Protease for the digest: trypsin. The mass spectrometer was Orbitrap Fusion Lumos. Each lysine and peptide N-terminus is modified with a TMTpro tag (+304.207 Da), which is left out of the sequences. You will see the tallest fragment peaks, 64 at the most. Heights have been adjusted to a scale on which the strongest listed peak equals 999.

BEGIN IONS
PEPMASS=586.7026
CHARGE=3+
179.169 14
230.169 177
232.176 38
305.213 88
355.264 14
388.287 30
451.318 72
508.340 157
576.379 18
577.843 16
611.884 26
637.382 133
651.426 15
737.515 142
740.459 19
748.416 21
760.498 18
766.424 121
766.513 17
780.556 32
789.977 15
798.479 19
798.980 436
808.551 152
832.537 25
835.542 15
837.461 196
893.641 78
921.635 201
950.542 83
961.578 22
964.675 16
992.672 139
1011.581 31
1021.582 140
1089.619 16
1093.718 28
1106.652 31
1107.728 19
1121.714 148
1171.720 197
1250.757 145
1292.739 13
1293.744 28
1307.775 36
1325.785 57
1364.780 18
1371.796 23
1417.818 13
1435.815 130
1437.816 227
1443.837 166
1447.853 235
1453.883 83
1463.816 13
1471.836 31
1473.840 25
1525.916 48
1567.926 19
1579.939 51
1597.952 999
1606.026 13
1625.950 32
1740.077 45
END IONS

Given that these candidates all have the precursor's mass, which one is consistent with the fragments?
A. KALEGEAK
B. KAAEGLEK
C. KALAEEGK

KALAEEGK, option C.

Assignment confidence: almost certain
Peak identities: intact tag at 305.213; y1 at 451.318; y2 at 508.340; y3 at 637.382; b1 at 737.515; y4-H2O at 748.416; y4 at 766.424; a2 at 780.556; b2 at 808.551; y5 at 837.461; a3 at 893.641; b3 at 921.635; y6 at 950.542; a4 at 964.675; b4 at 992.672; y7 at 1021.582; a5 at 1093.718; b5 at 1121.714; b6 at 1250.757; b7 at 1307.775